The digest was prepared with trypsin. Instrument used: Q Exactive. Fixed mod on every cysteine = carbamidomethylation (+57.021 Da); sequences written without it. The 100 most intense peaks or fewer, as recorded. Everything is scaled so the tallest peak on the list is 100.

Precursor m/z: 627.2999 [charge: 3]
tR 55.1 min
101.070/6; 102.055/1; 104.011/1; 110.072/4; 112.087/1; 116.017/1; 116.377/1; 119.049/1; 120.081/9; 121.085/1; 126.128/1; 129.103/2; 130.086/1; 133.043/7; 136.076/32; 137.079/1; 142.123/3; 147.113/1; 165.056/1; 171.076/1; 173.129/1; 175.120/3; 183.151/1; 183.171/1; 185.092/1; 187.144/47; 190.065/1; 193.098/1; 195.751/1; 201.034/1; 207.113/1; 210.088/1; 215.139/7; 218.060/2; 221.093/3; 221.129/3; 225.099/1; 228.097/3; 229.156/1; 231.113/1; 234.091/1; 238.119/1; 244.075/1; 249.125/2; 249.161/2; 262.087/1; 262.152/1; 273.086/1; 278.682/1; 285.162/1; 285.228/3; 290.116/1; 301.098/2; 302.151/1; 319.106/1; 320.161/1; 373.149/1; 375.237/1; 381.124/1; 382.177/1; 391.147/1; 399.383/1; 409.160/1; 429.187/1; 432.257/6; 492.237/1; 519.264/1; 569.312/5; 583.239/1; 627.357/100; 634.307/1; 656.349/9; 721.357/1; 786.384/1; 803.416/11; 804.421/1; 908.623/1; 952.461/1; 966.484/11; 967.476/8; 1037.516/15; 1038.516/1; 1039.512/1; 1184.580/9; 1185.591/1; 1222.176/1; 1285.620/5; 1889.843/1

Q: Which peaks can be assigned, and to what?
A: y1 at 175.120, y2 at 262.152, y3 at 375.237, y4 at 432.257, y5 at 569.312, y5++ at 285.162, y6 at 656.349, y7 at 803.416, y8 at 966.484, y9 at 1037.516, y9++ at 519.264, y10 at 1184.580, y11 at 1285.620, b2 at 215.139, y6-NH3++ at 320.161, y7-NH3 at 786.384, y11-H2O++ at 634.307, a2 at 187.144, int(GC-CO) at 190.065, int(YG-CO) at 193.098, int(GC) at 218.060, int(YG) at 221.093, int(TF-CO) at 221.129, int(SH) at 225.099, int(TF-H2O) at 231.113, int(CT-CO) at 234.091, int(CT-H2O) at 244.075, int(TF) at 249.125, int(CT) at 262.087, int(GCT-H2O) at 301.098, int(GCT) at 319.106, int(YGC) at 381.124, int(FAY) at 382.177, int(FSHG) at 429.187, immonium H at 110.072, immonium R-NH3 at 112.087, immonium F at 120.081, immonium C(cam) at 133.043, immonium Y at 136.076, immonium F M+1 at 121.085, immonium Y M+1 at 137.079, y7 M+1 at 804.421, y9 M+1 at 1038.516, y10 M+1 at 1185.591

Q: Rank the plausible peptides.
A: TLYGCTFAYFSHGLSR
Probability: 0.99

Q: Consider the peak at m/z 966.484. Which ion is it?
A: The signal at m/z 966.484 is annotated y8: the last 8 residues (YFSHGLSR), charge 1+.

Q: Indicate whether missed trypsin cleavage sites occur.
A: Zero missed sites.

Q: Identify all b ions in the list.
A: b2.

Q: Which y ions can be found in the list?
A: y1, y2, y3, y4, y5, y6, y7, y8, y9, y10 and y11.